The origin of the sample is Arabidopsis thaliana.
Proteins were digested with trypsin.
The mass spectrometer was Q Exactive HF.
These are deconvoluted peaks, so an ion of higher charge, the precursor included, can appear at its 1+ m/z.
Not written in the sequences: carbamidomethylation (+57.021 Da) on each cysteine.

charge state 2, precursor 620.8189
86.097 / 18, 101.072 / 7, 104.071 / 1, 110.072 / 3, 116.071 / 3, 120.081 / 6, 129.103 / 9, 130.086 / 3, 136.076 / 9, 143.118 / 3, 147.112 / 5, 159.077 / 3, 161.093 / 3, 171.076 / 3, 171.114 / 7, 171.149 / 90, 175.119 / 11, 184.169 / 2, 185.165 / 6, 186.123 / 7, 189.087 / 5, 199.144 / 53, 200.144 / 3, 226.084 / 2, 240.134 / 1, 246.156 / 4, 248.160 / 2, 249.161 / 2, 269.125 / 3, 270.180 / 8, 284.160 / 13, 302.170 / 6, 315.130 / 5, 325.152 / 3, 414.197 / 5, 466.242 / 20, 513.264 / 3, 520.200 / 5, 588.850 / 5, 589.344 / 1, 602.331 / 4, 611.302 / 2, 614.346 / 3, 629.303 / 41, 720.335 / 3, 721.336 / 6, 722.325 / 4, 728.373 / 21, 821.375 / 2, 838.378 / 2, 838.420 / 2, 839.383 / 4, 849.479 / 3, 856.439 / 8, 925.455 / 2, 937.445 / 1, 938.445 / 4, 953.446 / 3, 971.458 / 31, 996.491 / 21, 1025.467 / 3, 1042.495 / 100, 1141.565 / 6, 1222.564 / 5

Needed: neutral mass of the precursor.
From (m/z − 1.00728) × 2 we get 1239.623 Da.

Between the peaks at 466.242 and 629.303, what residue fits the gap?
That is a gap of 163.061, so it matches tyrosine (Y) (residue mass 163.063).

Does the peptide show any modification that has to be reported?
Yes. Present: formylation on S4.

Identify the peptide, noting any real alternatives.
VVAS[Formyl]QVYGYAR
Estimated confidence: high

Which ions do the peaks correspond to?
y1 (175.119), y2 (246.156), y4 (466.242), y5 (629.303), y6 (728.373), y7 (856.439), y8 (971.458), y9 (1042.495), y10 (1141.565), b2 (199.144), b3 (270.180), b5 (513.264), y8-H2O (953.446), y9-NH3 (1025.467), a2 (171.149), internal VA-CO (143.118), internal VA (171.114), internal AS[Formyl]Q (315.130), internal VAS[Formyl]Q (414.197), immonium Q (101.072), immonium Y (136.076)